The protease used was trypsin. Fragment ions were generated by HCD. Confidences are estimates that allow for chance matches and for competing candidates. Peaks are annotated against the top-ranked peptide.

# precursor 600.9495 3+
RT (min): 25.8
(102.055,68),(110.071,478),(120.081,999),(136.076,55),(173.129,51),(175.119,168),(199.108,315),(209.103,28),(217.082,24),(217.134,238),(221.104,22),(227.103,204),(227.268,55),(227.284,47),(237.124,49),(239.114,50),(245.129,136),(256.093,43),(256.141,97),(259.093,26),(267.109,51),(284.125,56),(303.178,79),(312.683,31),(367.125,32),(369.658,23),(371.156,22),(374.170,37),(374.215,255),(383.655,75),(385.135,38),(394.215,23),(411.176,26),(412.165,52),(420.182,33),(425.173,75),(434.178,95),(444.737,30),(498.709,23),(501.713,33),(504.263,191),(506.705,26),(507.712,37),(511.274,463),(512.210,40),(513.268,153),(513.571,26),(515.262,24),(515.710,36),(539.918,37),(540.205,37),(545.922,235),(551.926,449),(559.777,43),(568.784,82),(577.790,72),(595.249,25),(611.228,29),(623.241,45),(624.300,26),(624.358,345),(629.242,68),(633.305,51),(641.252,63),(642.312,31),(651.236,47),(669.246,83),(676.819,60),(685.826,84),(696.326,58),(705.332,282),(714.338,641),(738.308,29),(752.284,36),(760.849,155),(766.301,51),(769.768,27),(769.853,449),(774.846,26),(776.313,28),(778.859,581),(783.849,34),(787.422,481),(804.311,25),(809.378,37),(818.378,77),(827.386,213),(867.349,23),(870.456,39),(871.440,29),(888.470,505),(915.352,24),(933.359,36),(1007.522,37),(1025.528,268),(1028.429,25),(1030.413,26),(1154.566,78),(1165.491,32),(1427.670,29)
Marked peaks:
y1+ +R: 175.119
y2+ +Q: 303.178
y3+ +A: 374.215
y4+ +H: 511.274
y4++: 256.141
y5+ +L: 624.358
y5++: 312.683
y6+ +Y: 787.422
y6++: 394.215
y7+ +T: 888.470
y7++: 444.737
y8+ +H: 1025.528
y8++: 513.268
y9+ +E: 1154.566
y9++: 577.790
y10++ +E: 642.312
y11++ +S: 685.826
y12+ +G: 1427.670
y12++: 714.338
y13++ +E: 778.859
y14++ +P: 827.386
y14+++: 551.926
b2+ +FP: 245.129
b3+ +E: 374.170
b7+: 776.313
b9++ +HT: 507.712
y7-H2O+: 870.456
y7-NH3+: 871.440
y8-H2O+: 1007.522
y8-H2O++: 504.263
y9-H2O++: 568.784
y10-H2O++: 633.305
y11-H2O++: 676.819
y12-H2O++: 705.332
y13-H2O++: 769.853
y14-H2O++: 818.378
b9-H2O++: 498.709
a2+: 217.134
int(PE-CO): 199.108
int(HA): 209.103
int(SE): 217.082
int(HT-H2O): 221.104
int(PE): 227.103
int(HT): 239.114
int(EE): 259.093
int(EH): 267.109
int(PEG): 284.125
int(PEGS): 371.156
int(HTYL): 515.262
int(PEGSEE): 629.242
imm(E): 102.055
imm(H): 110.071
imm(F): 120.081
imm(Y): 136.076
Top hit: FPEGSEEHTYLHAQR
Chance of being right: 99%
Modifications: none
Chemical formula: C79H113N23O26
Error: +2.2 ppm
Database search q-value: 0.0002